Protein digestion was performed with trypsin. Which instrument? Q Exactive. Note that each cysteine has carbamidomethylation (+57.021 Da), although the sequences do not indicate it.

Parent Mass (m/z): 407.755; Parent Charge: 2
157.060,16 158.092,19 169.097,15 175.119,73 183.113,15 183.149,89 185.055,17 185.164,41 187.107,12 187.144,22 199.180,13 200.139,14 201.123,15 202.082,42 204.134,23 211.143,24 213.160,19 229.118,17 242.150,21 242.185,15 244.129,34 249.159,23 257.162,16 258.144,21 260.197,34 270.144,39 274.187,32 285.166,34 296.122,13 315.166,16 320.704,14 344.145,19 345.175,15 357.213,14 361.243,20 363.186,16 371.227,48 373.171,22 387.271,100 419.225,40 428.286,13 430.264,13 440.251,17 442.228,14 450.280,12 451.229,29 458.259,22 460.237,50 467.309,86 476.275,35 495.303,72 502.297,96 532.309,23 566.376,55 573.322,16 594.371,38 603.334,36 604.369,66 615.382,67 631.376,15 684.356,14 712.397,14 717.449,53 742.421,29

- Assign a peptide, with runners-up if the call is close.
  PLKDTIK
P(correct): 0.98

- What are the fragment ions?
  {"a2": 183.149, "y5": 604.369, "y6": 717.449, "y4": 476.275, "y2": 260.197, "b2": 211.143, "y4-H2O": 458.259, "y3": 361.243, "y2-H2O": 242.185}

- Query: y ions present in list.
  y2, y3, y4, y5 and y6.

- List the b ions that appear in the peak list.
  b2.